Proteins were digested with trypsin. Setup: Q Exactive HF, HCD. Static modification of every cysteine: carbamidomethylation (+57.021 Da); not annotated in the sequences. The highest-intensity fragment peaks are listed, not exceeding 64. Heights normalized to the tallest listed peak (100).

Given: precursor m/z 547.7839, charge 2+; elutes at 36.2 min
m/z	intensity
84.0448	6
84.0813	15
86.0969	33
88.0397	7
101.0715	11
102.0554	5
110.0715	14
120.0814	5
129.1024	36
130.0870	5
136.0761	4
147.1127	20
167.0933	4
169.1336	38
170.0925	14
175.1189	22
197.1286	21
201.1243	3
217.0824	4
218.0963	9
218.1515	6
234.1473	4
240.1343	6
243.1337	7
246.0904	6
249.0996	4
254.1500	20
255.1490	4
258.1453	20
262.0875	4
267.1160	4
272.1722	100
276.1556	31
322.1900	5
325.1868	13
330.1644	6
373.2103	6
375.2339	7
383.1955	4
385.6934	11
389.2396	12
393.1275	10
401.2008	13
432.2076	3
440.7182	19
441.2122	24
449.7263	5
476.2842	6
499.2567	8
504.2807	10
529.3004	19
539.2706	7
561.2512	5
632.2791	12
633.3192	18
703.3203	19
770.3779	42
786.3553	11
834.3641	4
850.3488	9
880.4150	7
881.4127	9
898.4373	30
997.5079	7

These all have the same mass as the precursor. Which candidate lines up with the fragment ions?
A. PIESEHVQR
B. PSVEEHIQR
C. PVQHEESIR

Which one? C, PVQHEESIR. Series b and y, matched ions: 3 for A, 3 for B and 12 for C.

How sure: 0.99
Ion assignments: y6 at 770.3779 | a2 at 169.1336 | Imm-L/I at 86.0969 | y7 at 898.4373 | y7-17^2 at 441.2122 | y1 at 175.1189 | b2 at 197.1286 | y7-18^2 at 440.7182 | y5 at 633.3192 | Imm-H at 110.0715 | b3 at 325.1868 | Imm-Q at 101.0715 | y6^2 at 385.6934 | y4 at 504.2807 | y7-17 at 881.4127 | y8^2 at 499.2567 | precursor-17^2 at 539.2706 | y8 at 997.5079 | y3 at 375.2339 | Imm-E-18 at 84.0448 | internal ESI at 330.1644 | Imm-E at 102.0554 | y7^2 at 449.7263 | internal ES at 217.0824 | internal SI at 201.1243